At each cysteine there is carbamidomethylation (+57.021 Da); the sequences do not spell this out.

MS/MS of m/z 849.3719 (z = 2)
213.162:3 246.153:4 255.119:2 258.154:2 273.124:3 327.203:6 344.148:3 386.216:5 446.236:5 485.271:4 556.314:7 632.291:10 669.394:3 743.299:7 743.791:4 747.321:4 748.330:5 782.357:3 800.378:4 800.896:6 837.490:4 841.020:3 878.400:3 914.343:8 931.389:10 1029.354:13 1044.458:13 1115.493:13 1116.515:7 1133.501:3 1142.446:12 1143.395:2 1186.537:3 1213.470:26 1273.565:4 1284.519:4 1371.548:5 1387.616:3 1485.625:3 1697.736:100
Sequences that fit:
- LVNSAALDS(ph)DGEEAAR (prob. 99%)
Modifications: phosphorylation on S9 | Elemental formula: C65H109N20O31P | Calculated monoisotopic mass: 1696.7305 Da | Intensity explained: 82% | Bonds covered: 11 of 15 | Order not shown by the fragments: L1-V2, G11-E12, E13-A14, A15-R16
Assignments: y2 246.153, y4 446.236, y6 632.291, y7 747.321, y8 914.343, y9 1029.354, y10 1142.446, y11 1213.470, y12 1284.519, y13 1371.548, y14++ 743.299, b2 213.162, b3 327.203, b5 485.271, b6 556.314, b7 669.394, y9-H3PO4 931.389, y10-H3PO4 1044.458, y11-H3PO4 1115.493, y12-H3PO4 1186.537, y13-H3PO4 1273.565, y14-H3PO4 1387.616, precursor-H3PO4++ 800.378, precursor 1697.736

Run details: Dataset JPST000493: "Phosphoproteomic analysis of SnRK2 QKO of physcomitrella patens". Sample conditions: organism: Physcomitrella patens. Proteins were proteolysed with trypsin. Measured on TripleTOF 5600.